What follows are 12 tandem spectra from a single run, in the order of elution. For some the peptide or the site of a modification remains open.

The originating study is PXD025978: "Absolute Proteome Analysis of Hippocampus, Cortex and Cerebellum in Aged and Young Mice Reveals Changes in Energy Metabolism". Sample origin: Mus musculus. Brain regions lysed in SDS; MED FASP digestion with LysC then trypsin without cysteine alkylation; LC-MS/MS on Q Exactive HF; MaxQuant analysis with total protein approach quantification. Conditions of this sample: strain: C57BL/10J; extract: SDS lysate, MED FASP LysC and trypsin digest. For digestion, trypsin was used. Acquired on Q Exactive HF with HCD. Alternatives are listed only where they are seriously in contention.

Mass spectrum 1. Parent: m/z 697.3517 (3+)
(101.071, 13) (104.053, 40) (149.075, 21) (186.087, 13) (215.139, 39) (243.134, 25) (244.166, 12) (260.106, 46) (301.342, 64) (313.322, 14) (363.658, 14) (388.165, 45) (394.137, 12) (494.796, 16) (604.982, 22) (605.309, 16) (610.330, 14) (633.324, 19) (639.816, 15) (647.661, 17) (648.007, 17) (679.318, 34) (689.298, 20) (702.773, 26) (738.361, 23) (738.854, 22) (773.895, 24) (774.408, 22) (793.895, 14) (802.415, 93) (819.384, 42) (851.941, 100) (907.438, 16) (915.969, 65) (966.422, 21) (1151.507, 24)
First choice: MQQVGGSGQTESSLPGRSRK
Reliability: 60%
Measured neutral mass: 2089.033 Da
Fragment assignments: 851.941 is y17++, 802.415 is y16++, 915.969 is y18++, 260.106 is b2+, 388.165 is b3+, 104.053 is Imm-M, 773.895 is y15++, 793.895 is y16-NH3++, 186.087 is int. GQ, 101.071 is Imm-Q

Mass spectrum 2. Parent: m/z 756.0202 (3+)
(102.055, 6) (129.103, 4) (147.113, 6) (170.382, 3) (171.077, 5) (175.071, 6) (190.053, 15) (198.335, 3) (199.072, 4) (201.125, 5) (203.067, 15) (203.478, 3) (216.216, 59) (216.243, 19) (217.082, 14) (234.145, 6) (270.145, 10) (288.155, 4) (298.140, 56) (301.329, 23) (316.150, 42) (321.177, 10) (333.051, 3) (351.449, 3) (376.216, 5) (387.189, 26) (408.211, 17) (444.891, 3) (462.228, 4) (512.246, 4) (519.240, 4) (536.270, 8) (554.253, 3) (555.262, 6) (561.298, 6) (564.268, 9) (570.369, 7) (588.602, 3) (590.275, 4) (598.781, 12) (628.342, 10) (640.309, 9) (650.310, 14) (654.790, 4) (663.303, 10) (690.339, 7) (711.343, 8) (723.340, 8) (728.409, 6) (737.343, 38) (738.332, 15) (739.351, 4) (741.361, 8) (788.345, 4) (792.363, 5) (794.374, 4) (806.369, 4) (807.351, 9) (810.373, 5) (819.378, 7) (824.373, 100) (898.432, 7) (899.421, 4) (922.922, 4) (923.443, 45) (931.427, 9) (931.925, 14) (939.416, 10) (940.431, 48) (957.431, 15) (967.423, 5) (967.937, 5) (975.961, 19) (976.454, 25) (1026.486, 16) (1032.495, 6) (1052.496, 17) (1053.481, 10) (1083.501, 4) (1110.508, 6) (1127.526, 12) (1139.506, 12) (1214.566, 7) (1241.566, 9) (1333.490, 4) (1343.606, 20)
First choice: DSLAPREEQTSEVSSNQSSSK
Reliability: 99%
PTMs: none
Formula: C89H148N28O41
Protein match: Trafficking protein particle complex subunit 12 (Trappc12, Q8K2L8)
Measured neutral mass: 2265.039 Da
Fragment assignments: 824.373 is y8+, 298.140 is b3-H2O+, 940.431 is y17++, 923.443 is y9+, 316.150 is b3+, 737.343 is y7+, 387.189 is b4+, 976.454 is y18++ M+1, 1343.606 is b12+, 975.961 is y18++, 408.211 is y4+, 1052.496 is y10+, 1026.486 is b9+, 203.067 is b2+, 650.310 is y6+, 931.925 is y17-NH3++, 217.082 is int. SE, 1127.526 is b10+, 598.781 is b11-H2O++, 1139.506 is y11+, 663.303 is b12-H2O++, 321.177 is y3+, 931.427 is y17-H2O++, 640.309 is int. PREEQ, 807.351 is y8-NH3+, 564.268 is b10++, 536.270 is y5+, 898.432 is b8+, 1214.566 is b11+, 147.113 is y1+, 175.071 is a2+, 1032.495 is y19++, 102.055 is Imm-E, 234.145 is y2+, 1110.508 is b10-NH3+, 555.262 is b10-H2O++, 201.125 is int. SL, 806.369 is y8-H2O+, 199.072 is int. SE-H2O, 519.240 is y5-NH3+, 288.155 is a3+, 512.246 is int. PREE, 462.228 is y9++, 129.103 is y1-H2O+

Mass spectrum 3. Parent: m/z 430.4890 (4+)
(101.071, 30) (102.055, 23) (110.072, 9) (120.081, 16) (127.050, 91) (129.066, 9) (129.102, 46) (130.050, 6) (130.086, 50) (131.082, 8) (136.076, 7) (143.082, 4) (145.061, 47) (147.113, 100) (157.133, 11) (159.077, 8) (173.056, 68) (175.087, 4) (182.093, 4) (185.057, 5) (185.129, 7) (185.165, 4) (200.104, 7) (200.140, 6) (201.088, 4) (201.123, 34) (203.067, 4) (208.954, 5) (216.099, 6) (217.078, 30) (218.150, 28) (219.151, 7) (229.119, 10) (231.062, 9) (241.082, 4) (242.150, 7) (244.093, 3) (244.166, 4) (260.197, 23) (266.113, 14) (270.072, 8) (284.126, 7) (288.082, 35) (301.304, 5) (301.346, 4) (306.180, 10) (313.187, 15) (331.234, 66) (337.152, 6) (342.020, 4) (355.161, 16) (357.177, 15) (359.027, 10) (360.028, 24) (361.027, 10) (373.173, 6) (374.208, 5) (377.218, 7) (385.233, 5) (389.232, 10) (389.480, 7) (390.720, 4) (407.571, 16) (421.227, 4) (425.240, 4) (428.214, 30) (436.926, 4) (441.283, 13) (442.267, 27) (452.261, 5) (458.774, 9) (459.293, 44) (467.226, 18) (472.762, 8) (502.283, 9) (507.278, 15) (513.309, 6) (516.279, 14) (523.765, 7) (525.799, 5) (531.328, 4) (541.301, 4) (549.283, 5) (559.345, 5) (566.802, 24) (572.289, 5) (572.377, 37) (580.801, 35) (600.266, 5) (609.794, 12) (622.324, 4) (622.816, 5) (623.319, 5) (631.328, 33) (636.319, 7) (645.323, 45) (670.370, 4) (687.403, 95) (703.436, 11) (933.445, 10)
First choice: FVRRHTFSEEVLAK
Reliability: 99%
PTMs: none
Formula: C78H123N23O21
Protein match: Pentatricopeptide repeat-containing protein 2, mitochondrial (Ptcd2, Q8R3K3)
Measured neutral mass: 1717.927 Da
Fragment assignments: 147.113 is y1+, 331.234 is y3+, 130.086 is y1-NH3+, 129.102 is y1-H2O+, 645.323 is b10++, 580.801 is b9++, 201.123 is y2-NH3+, 218.150 is y2+, 102.055 is Imm-E, 120.081 is Imm-F, 507.278 is b8-H2O++, 516.279 is b8++, 110.072 is Imm-H, 472.762 is b7++, 636.319 is b10-H2O++, 219.151 is a2+, 200.140 is y2-H2O+, 385.233 is b3-H2O+, 572.289 is b9-NH3++, 559.345 is b4+, 670.370 is y6-H2O+, 390.720 is b6-NH3++
Probable second peptide in the scan: GDDLQAIK [z=2] - 173.056 is b2+, 260.197 is y2+, 288.082 is b3+, 459.293 is y4+, 572.377 is y5+, 600.266 is b6+, 687.403 is y6+

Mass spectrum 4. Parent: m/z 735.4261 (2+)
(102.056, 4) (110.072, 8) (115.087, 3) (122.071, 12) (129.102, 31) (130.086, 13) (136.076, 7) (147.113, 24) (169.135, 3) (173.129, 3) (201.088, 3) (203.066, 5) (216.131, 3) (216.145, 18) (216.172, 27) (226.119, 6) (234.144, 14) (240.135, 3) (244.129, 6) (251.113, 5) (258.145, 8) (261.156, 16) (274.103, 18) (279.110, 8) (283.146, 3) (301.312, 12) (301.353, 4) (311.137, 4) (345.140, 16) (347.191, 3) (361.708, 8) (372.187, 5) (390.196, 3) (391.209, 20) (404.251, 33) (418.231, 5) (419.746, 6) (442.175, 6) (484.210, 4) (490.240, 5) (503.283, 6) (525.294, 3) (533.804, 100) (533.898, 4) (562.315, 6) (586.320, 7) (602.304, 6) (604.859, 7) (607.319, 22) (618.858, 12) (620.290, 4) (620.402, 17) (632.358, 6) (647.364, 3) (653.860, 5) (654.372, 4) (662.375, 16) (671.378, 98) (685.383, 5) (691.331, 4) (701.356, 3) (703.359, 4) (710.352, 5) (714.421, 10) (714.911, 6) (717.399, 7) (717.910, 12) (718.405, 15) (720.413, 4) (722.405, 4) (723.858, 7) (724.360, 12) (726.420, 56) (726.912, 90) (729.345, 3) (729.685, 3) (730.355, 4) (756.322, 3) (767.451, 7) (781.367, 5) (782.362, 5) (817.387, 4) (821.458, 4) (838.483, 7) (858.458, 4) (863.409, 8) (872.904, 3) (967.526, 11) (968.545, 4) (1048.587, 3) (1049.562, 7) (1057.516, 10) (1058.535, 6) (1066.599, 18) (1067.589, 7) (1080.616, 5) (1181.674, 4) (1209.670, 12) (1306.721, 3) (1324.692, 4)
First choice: RVRSLPEIDGLSK
Reliability: 99%
PTMs: none
Formula: C63H112N20O20
Measured neutral mass: 1468.838 Da
Fragment assignments: 533.804 is b9++, 726.912 is precursor-NH3++, 726.420 is precursor-H2O++, 404.251 is y4+, 129.102 is y1-H2O+, 147.113 is y1+, 1066.599 is b9+, 662.375 is b12++, 234.144 is y2+, 130.086 is y1-NH3+, 618.858 is b11++, 258.145 is int. GLS, 838.483 is b7+, 1049.562 is b9-NH3+, 632.358 is y6+, 562.315 is b10++, 419.746 is b7++, 653.860 is b12-NH3++, 821.458 is b7-NH3+, 858.458 is y8+, 102.056 is Imm-E, 525.294 is b9-NH3++, 240.135 is int. GLS-H2O, 216.131 is y2-H2O+, 1048.587 is b9-H2O+, 1306.721 is b12-NH3+

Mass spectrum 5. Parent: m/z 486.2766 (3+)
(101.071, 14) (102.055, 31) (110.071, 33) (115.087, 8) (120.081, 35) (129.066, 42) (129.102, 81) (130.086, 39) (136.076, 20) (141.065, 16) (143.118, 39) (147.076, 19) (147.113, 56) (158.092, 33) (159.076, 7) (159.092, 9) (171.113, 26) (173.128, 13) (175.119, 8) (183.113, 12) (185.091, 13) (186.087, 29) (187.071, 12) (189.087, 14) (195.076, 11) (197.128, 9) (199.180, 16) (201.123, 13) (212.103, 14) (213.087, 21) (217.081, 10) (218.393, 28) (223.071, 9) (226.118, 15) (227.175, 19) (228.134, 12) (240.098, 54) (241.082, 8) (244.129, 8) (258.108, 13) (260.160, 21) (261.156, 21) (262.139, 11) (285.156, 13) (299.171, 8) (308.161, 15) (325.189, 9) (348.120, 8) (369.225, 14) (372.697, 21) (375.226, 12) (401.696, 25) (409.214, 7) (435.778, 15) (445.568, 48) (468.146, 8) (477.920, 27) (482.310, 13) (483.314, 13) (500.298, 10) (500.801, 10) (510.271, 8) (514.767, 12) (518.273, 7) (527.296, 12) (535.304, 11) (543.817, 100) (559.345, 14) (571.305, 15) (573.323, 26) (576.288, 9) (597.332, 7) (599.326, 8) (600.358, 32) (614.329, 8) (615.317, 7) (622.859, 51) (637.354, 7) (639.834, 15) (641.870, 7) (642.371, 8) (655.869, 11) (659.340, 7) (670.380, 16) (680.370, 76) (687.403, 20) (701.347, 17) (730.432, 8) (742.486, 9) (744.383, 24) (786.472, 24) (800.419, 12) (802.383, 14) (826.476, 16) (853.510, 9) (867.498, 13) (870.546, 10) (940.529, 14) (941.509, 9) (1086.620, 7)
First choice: EQISEQLRVLNK
Reliability: 99%
PTMs: none
Formula: C62H109N19O21
Protein match: Microtubule-actin cross-linking factor 1, isoforms 1/2/3/4 (Macf1, Q9QXZ0)
Measured neutral mass: 1455.808 Da
Fragment assignments: 543.817 is y9++, 129.102 is y1-H2O+, 147.113 is y1+, 240.098 is b2-H2O+, 130.086 is y1-NH3+, 600.358 is y10++, 102.055 is a1+, 261.156 is y2+, 435.778 is y7++, 101.071 is Imm-Q, 258.108 is b2+, 527.296 is int. EQLR, 535.304 is y9-NH3++, 870.546 is y7+, 500.801 is y8++ M+1, 500.298 is y8++, 742.486 is y6+, 241.082 is b2-NH3+, 244.129 is y2-NH3+, 1086.620 is y9+

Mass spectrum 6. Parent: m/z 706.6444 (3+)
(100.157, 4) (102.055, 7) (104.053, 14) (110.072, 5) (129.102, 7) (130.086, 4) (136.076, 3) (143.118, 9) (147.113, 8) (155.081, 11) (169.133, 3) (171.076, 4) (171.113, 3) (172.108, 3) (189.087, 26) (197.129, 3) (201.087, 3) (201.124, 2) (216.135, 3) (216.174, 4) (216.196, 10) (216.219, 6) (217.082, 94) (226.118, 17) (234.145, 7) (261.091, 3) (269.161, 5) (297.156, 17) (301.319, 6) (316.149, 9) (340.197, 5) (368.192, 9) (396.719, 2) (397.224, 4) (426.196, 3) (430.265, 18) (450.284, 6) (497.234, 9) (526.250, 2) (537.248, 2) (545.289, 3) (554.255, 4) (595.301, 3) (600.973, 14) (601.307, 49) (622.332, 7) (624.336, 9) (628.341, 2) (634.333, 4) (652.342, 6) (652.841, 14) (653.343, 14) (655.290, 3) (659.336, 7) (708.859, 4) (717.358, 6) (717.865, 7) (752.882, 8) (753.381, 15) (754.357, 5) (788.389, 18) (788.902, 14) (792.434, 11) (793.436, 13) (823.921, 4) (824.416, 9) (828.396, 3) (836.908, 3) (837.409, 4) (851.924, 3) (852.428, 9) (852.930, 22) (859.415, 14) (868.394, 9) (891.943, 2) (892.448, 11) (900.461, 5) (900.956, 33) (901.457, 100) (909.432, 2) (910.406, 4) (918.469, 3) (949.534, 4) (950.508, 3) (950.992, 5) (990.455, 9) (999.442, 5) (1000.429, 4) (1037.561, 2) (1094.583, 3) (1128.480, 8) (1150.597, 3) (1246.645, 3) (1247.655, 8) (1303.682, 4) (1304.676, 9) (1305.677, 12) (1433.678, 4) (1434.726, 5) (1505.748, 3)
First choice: AVSMHEVNMEMAENDPVSK
Reliability: 90%
PTMs: none
Formula: C86H140N24O32S3
Measured neutral mass: 2116.911 Da
Fragment assignments: 430.265 is y4+, 859.415 is y8+, 104.053 is Imm-M, 990.455 is y9+, 868.394 is b8+, 143.118 is a2+, 1128.480 is b10+, 147.113 is y1+, 234.145 is y2+, 102.055 is Imm-E, 659.336 is y6+, 129.102 is y1-H2O+, 999.442 is b9+, 754.357 is b7+, 110.072 is Imm-H, 130.086 is y1-NH3+, 171.113 is b2+, 655.290 is b6+, 545.289 is y5+, 216.135 is y2-H2O+

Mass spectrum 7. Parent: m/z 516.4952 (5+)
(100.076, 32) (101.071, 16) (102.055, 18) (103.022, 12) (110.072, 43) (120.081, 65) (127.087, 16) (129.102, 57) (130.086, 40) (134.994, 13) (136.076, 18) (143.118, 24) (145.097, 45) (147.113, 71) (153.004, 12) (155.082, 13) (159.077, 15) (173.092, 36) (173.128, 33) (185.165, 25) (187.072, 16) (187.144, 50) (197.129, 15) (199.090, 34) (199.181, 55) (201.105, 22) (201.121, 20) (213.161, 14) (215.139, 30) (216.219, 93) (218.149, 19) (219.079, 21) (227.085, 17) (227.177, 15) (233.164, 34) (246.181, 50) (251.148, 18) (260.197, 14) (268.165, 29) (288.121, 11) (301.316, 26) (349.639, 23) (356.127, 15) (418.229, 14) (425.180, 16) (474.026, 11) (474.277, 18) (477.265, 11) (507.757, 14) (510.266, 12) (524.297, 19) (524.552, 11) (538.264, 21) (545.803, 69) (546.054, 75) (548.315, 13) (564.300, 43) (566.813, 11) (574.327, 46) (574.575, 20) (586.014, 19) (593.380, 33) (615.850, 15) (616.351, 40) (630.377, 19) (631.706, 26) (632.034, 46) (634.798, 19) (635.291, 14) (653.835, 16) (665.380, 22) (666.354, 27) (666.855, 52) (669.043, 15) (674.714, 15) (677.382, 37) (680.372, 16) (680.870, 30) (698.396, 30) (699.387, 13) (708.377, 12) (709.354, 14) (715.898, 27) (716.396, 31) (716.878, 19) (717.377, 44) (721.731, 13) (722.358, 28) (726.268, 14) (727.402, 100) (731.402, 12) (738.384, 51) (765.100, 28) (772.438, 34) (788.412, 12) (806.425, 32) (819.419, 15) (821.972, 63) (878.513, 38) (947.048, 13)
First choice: ATLLSAEHIVIATGGRPRYPTQVK
Reliability: 99%
PTMs: none
Formula: C115H192N34O33
Protein match: Thioredoxin reductase 2, mitochondrial (Txnrd2, Q9JLT4)
Measured neutral mass: 2577.440 Da
Fragment assignments: 727.402 is y20+++, 147.113 is y1+, 821.972 is y15++, 129.102 is y1-H2O+, 246.181 is y2+, 145.097 is a2+, 110.072 is Imm-H, 130.086 is y1-NH3+, 878.513 is y16++, 173.092 is b2+, 772.438 is y14++, 716.396 is y13++ M+1, 698.396 is y19+++, 268.165 is b3-H2O+, 765.100 is y21+++, 715.898 is y13++, 631.706 is y17+++, 586.014 is y16+++, 136.076 is Imm-Y, 102.055 is Imm-E, 425.180 is int. SAEH, 680.372 is y12++, 101.071 is Imm-Q, 674.714 is y18+++, 548.315 is y15+++, 155.082 is b2-H2O+, 947.048 is y17++, 288.121 is int. SAE

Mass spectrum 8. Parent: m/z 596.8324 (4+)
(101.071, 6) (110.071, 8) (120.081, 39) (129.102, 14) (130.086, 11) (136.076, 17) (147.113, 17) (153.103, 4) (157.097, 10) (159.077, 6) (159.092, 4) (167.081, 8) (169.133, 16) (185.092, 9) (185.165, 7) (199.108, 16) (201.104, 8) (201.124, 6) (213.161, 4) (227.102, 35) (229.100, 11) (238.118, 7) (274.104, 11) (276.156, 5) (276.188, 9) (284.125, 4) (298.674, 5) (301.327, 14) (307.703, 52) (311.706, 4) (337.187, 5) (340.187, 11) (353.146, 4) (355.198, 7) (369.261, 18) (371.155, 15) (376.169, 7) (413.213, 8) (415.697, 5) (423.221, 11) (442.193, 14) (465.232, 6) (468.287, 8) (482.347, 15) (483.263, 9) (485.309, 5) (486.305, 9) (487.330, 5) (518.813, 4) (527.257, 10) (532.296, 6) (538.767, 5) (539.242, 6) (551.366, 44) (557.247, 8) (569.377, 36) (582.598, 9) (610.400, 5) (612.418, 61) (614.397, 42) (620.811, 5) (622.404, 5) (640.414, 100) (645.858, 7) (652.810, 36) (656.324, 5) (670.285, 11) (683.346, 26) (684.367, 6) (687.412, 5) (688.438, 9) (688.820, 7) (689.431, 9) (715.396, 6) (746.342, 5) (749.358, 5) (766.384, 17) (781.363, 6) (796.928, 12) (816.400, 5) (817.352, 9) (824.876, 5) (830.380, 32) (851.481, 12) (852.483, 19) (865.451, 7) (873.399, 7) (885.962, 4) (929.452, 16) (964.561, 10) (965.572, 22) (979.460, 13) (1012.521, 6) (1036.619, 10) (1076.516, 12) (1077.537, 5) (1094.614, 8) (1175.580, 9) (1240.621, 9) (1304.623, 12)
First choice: LPGSIQPVYGAQHPPLDPRLTK
Reliability: 90%
PTMs: none
Formula: C109H174N30O30
Protein match: TBC1 domain family, member 22B (Tbc1d22b, Q80VE5)
Measured neutral mass: 2383.300 Da
Fragment assignments: 307.703 is y5++, 614.397 is y5+, 147.113 is y1+, 136.076 is Imm-Y, 129.102 is y1-H2O+, 796.928 is y14++, 130.086 is y1-NH3+, 1036.619 is y9+, 110.071 is Imm-H, 468.287 is b5+, 355.198 is b4+, 715.396 is y13++, 1012.521 is b19++, 101.071 is Imm-Q, 337.187 is b4-H2O+, 885.962 is b17++, 518.813 is y9++

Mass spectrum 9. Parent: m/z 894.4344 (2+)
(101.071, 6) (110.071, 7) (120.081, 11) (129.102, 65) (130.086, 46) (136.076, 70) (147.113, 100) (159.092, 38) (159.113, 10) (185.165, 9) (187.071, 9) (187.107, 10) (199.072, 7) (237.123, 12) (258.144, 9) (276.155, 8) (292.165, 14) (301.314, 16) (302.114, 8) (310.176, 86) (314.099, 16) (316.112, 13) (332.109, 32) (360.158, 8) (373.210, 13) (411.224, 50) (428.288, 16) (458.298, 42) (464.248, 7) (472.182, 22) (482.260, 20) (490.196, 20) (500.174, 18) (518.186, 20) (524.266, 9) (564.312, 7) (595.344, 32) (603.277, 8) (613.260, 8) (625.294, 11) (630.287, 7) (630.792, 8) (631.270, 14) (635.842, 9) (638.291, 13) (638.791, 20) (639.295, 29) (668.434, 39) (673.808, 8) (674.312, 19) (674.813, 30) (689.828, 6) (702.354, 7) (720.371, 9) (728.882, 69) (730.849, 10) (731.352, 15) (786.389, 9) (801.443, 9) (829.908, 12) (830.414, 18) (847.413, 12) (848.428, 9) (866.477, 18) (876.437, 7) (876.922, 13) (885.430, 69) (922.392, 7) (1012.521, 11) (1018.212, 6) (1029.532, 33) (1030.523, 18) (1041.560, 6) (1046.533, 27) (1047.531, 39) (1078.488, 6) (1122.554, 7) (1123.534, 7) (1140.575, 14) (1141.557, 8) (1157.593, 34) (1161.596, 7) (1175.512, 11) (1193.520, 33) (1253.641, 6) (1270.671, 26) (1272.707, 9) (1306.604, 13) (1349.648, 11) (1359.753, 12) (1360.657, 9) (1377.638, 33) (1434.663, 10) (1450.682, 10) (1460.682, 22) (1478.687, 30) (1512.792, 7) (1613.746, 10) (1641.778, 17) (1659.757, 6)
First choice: ESDWLQYRDLATYK
Reliability: 99%
PTMs: none
Formula: C81H118N20O26
Measured neutral mass: 1786.854 Da
Fragment assignments: 147.113 is y1+, 310.176 is y2+, 136.076 is Imm-Y, 728.882 is y11++, 885.430 is precursor-H2O++, 129.102 is y1-H2O+, 411.224 is y3+, 130.086 is y1-NH3+, 159.092 is Imm-W, 1157.593 is y9+, 1377.638 is b11+, 1029.532 is y8+, 1193.520 is b9+, 595.344 is y5+, 332.109 is b3+, 1478.687 is b12+, 1270.671 is y10+, 1460.682 is b12-H2O+, 490.196 is a4+, 518.186 is b4+, 482.260 is y4+, 830.414 is y13++ M+1, 500.174 is b4-H2O+, 866.477 is y7+, 314.099 is b3-H2O+, 731.352 is b12-H2O++ M+1, 292.165 is y2-H2O+, 1140.575 is y9-NH3+, 631.270 is b5+, 1306.604 is b10+, 829.908 is y13++, 1175.512 is b9-H2O+, 1349.648 is a11+, 730.849 is b12-H2O++, 786.389 is y12++, 635.842 is y10++, 720.371 is y11-NH3++, 302.114 is int. DW, 613.260 is b5-H2O+, 603.277 is a5+, 922.392 is b7+, 199.072 is b2-H2O+, 464.248 is y4-H2O+, 101.071 is Imm-Q, 1078.488 is b8+, 1253.641 is y10-NH3+

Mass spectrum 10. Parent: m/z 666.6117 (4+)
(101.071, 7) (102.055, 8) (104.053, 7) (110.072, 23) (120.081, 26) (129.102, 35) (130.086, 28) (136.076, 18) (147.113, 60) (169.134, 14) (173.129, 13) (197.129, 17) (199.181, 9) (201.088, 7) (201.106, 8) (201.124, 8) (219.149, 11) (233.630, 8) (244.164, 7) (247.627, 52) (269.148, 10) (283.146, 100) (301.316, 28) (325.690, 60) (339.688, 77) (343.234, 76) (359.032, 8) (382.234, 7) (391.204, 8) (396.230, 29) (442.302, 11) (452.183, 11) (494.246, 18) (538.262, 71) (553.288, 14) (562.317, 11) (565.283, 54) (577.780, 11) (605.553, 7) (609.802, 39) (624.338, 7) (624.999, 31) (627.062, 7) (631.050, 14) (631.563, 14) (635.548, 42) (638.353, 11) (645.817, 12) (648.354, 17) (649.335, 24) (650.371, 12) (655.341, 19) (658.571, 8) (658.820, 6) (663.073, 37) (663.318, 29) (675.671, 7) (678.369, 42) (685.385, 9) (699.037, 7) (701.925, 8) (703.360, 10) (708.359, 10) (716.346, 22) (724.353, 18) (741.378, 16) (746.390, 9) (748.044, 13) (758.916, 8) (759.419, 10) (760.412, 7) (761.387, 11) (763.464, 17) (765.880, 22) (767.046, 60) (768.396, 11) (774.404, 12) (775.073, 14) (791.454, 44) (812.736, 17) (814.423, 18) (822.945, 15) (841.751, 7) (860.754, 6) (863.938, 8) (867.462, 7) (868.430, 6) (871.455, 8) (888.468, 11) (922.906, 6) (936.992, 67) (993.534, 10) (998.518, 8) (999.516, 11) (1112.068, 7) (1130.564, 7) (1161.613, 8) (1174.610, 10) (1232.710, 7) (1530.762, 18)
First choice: REAHAILPMQFHSFDRSVVVPVK
Reliability: 99%
PTMs: none
Formula: C121H191N35O31S
Protein match: Neurobeachin (Nbea, Q9EPN1)
Measured neutral mass: 2662.418 Da
Fragment assignments: 283.146 is b5++, 339.688 is b6++, 343.234 is y3+, 936.992 is y16++, 147.113 is y1+, 565.283 is b5+, 247.627 is b4++, 791.454 is b7+, 678.369 is b6+, 129.102 is y1-H2O+, 624.999 is y16+++, 396.230 is b7++, 130.086 is y1-NH3+, 120.081 is Imm-F, 110.072 is Imm-H, 494.246 is b4+, 197.129 is int. VP, 741.378 is b19+++, 822.945 is y14++, 169.134 is int. VP-CO, 774.404 is b20+++, 650.371 is a6+, 442.302 is y4+, 888.468 is y15++, 993.534 is y17++, 708.359 is b18+++, 759.419 is y13++ M+1, 685.385 is y12++, 102.055 is Imm-E, 758.916 is y13++, 101.071 is Imm-Q, 201.088 is int. EA, 1232.710 is y11+, 104.053 is Imm-M

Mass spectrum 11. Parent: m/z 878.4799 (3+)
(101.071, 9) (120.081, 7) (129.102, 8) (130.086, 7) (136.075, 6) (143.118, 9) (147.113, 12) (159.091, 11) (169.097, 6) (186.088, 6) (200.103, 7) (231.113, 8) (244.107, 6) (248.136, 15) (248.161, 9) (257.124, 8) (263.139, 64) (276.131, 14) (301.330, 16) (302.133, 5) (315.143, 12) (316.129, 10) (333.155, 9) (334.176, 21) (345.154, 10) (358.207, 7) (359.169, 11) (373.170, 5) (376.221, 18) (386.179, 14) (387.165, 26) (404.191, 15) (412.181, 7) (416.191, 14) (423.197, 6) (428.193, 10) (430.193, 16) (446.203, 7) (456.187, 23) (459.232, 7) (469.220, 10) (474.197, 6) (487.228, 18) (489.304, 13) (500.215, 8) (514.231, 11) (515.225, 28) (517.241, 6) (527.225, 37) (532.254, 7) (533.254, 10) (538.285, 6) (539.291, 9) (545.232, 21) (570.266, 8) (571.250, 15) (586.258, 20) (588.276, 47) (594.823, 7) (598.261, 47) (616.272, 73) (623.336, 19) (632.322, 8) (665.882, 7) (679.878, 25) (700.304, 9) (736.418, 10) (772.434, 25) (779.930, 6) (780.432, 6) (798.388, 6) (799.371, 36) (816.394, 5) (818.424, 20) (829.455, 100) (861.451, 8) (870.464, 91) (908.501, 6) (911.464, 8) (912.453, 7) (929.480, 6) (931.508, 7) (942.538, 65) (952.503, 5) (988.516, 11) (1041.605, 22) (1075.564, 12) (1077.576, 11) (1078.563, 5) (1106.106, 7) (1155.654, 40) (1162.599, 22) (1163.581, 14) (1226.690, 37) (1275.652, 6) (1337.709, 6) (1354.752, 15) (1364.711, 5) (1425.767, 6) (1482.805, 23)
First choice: AVDHINSRIAPALISSGISVVEQEK
Reliability: 90%
PTMs: none
Formula: C114H193N33O38
Protein match: Gamma-enolase (Eno2, P17183)
Measured neutral mass: 2632.418 Da
Fragment assignments: 679.878 is b13++, 1162.599 is y11+, 818.424 is y7+, 623.336 is b12++, 1075.564 is y10+, 147.113 is y1+, 1077.576 is b10+, 988.516 is y9+, 736.418 is b14++, 533.254 is y4+, 101.071 is Imm-Q, 143.118 is a2+, 539.291 is b10++, 129.102 is y1-H2O+, 632.322 is y5+, 130.086 is y1-NH3+, 1106.106 is y21++, 931.508 is y8+, 538.285 is y10++, 423.197 is b4+, 780.432 is b15++ M+1, 908.501 is b18++, 779.930 is b15++
Probable second peptide in the scan: QFGAQANVIGPWIQTK [z=2] - 248.161 is y2+, 276.131 is b2+, 333.155 is b3+, 376.221 is y3+, 404.191 is b4+, 489.304 is y4+, 772.434 is y6+, 816.394 is b8+, 829.455 is y7+, 929.480 is b9+, 942.538 is y8+, 1041.605 is y9+, 1155.654 is y10+, 1226.690 is y11+, 1482.805 is y14+

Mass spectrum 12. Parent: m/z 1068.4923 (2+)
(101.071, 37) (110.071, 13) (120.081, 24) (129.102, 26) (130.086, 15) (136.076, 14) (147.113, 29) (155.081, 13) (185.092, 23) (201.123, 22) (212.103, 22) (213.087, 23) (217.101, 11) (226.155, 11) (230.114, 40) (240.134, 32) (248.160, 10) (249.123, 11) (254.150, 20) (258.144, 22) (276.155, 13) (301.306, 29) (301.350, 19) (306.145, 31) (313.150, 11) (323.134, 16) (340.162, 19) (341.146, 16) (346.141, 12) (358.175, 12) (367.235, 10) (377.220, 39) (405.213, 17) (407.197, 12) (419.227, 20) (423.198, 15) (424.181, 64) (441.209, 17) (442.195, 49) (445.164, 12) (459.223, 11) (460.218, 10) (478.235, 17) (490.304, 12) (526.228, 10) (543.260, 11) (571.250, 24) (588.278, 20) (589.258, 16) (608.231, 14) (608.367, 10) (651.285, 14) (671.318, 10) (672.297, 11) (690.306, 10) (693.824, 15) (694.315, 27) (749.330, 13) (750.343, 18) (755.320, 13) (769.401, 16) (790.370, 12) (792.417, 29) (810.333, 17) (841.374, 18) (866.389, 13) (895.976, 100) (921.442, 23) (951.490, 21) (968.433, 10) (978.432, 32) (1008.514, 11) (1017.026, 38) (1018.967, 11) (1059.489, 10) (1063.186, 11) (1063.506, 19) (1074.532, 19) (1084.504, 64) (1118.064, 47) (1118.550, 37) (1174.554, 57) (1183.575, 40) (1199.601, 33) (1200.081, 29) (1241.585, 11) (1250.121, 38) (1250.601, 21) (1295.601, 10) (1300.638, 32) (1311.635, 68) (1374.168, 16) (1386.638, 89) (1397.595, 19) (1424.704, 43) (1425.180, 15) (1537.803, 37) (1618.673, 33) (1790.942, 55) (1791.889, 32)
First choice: VTGFLCEPDPVHFSEAMEK
Reliability: 99%
PTMs: none
Formula: C95H142N22O30S2
Protein match: Alpha-1,3/1,6-mannosyltransferase ALG2 (Alg2, Q9DBE8)
Measured neutral mass: 2134.970 Da
Fragment assignments: 1386.638 is y12+, 1174.554 is y10+, 377.220 is a4+, 1618.673 is y14+, 240.134 is b3-H2O+, 978.432 is y8+, 306.145 is int. TGF, 147.113 is y1+, 694.315 is y6+, 129.102 is y1-H2O+, 120.081 is Imm-F, 258.144 is b3+, 201.123 is b2+, 419.227 is int. TGFL, 841.374 is y7+, 750.343 is b7+, 478.235 is y4+, 405.213 is b4+, 589.258 is y5-H2O+, 130.086 is y1-NH3+, 693.824 is y12++, 866.389 is y15++, 110.071 is Imm-H, 276.155 is y2+, 749.330 is y13-H2O++, 407.197 is y3+, 346.141 is int. LCE, 1018.967 is y18++, 968.433 is y17++, 460.218 is y4-H2O+, 1059.489 is b10+, 1295.601 is b12+